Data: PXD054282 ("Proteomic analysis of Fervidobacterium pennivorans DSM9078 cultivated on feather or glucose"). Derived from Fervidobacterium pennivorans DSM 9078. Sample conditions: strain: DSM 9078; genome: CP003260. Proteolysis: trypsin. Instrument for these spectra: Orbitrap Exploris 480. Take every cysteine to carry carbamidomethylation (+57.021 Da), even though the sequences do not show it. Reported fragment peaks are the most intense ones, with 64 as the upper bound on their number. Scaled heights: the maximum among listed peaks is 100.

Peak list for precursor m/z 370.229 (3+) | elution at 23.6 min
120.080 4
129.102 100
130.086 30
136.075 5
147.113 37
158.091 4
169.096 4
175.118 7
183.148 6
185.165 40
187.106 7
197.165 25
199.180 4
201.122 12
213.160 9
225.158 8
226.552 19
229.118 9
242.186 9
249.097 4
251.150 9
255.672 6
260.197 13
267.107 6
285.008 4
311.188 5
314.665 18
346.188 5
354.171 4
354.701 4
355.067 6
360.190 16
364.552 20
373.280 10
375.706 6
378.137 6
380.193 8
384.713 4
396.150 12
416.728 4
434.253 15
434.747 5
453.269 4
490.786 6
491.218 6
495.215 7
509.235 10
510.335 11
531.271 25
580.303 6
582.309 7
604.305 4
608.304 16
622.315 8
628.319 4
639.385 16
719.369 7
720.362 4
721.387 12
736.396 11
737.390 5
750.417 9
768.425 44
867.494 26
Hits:
1. KIVEEHLLK [50%]
2. KIVEEHILK [50%]
Mass alone cannot separate the I and L versions.
Observed mass: 1107.665 Da
Annotation, assuming the first:
mz,ion
129.102,y1-H2O
130.086,y1-NH3
147.113,y1
185.165,int. IV-CO
201.122,int. VE-CO
213.160,int. IV
225.158,b2-NH3
229.118,int. VE
242.186,b2
249.097,int. EH-H2O
251.150,int. HL
255.672,y4++
260.197,y2
267.107,int. EH
311.188,y5-H2O++
360.190,b6-NH3++
364.552,precursor-NH3+++
373.280,y3
375.706,y6-H2O++
380.193,int. EHL
384.713,y6++
396.150,int. EEH
416.728,b7-NH3++
434.253,y7++
453.269,b4-NH3
490.786,y8++
495.215,int. VEEH
509.235,int. EEHL
510.335,y4
582.309,b5-NH3
639.385,y5
719.369,b6-NH3
736.396,b6
750.417,y6-H2O
768.425,y6
867.494,y7